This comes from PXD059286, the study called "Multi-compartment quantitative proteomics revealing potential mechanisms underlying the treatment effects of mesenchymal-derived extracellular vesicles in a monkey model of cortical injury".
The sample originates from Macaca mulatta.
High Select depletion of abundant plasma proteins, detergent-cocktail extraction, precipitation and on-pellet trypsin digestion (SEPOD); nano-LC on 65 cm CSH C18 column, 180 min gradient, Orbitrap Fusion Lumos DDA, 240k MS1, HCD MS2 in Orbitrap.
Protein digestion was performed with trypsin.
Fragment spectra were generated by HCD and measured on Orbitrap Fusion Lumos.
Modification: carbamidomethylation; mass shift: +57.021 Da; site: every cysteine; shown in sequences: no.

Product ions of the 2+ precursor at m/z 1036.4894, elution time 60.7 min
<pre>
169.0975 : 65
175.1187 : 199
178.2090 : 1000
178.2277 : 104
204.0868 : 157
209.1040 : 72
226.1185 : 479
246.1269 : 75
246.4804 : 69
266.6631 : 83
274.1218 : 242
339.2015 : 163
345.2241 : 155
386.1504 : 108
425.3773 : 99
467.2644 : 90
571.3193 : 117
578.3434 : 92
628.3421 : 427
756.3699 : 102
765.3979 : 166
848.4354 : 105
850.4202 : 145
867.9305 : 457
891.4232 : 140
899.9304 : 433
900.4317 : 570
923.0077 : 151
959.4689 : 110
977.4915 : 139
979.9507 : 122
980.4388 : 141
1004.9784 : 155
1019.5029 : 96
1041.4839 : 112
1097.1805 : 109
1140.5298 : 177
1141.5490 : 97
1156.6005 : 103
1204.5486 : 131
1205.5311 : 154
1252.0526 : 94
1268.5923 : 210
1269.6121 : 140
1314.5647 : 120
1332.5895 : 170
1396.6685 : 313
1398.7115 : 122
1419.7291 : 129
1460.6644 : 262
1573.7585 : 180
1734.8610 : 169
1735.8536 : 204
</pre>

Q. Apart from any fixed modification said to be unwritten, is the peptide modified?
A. Yes, record oxidation on M10.

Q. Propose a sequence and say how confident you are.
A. ICPQLQQYEM(+15.99)HGPEGLR
How sure: almost certain
Lower-ranked matches: none in contention

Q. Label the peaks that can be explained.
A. y1 at 175.1187, a2 at 246.1269, b2 at 274.1218, internal PQL at 339.2015, y3 at 345.2241, internal CPQ at 386.1504, internal PQLQ at 467.2644, y5 at 571.3193, y6 at 628.3421, y7 at 765.3979, y8-CH4SO at 848.4354, b7-H2O at 850.4202, y15-CH4SO++ at 867.9305, y15-NH3++ at 891.4232, y15++ at 899.9304, y15++ iso1 at 900.4317, y16++ at 979.9507, y9 at 1041.4839, y10 at 1204.5486, y11 at 1332.5895, y12-CH4SO at 1396.6685, y12 at 1460.6644, y13 at 1573.7585, y15-CH4SO at 1734.8610, y15-CH4SO iso1 at 1735.8536

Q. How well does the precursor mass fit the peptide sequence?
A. Calculated m/z: 1036.4880; error: +1.3 ppm.

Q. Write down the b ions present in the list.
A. b2.

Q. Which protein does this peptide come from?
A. Alpha-2-macroglobulin (A2M, I0FKF5), residues 688 to 704; number of other genes with the same peptide: 2.

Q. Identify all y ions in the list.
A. y1, y3, y5, y6, y7, y9, y10, y11, y12, y13, y15 and y16.